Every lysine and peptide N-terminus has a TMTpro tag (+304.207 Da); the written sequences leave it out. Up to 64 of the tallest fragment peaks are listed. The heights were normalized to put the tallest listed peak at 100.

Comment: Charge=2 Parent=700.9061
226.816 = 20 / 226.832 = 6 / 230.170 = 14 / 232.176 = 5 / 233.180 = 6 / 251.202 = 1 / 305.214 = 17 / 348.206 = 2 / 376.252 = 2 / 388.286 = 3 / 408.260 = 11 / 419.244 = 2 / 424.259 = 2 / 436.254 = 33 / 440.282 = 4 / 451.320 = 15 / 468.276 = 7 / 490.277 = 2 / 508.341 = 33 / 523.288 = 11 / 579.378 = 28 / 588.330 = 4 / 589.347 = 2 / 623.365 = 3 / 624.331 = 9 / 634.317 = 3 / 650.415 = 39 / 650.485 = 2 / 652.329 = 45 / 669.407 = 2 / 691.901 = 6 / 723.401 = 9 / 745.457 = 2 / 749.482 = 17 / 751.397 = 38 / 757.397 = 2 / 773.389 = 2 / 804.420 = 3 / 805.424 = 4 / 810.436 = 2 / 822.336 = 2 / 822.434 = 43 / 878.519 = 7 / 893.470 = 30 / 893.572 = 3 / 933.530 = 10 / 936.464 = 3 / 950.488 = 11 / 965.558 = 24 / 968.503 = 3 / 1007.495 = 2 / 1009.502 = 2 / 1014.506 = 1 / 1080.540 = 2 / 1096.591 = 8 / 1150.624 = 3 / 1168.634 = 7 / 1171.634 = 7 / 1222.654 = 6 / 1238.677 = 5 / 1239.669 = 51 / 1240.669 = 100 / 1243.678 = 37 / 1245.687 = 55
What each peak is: 451.320 is y1 +K, 508.341 is y2 +G, 579.378 is y3 +A, 650.415 is y4 +A, 749.482 is y5 +V, 878.519 is y6 +E, 965.558 is y7 +S, 436.254 is b1 +M, 523.288 is b2 +S, 652.329 is b3 +E, 751.397 is b4 +V, 822.434 is b5 +A, 893.470 is b6 +A, 950.488 is b7 +G, 634.317 is b3-H2O, 804.420 is b5-H2O, 408.260 is a1, 624.331 is a3, 723.401 is a4, 691.901 is p-H2O^2, 305.214 is whole tag
Candidate: MSEVAAGK
Confidence: 99%
Next best: n/a
Mods: only the fixed ones; Formula: C48[13C]14H107N11[15N]4O18S; Calculated monoisotopic mass: 1399.7990 Da; Protein: Flagellar hook protein FlgE (flgE, Q6MHY9); Observed mass: 1399.798 Da; Order not shown by the fragments: none

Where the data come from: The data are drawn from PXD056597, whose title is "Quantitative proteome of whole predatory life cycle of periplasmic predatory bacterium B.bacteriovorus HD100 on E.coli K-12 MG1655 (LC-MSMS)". The sample was prepared from Bdellovibrio bacteriovorus HD100. Experimental condition: strain: HD100 and K-12 MG1655; material: cell pellet; genotype: wild type; medium: Ca/HEPES buffer. Proteolysis was carried out with trypsin. Analysis was carried out on Orbitrap Fusion Lumos.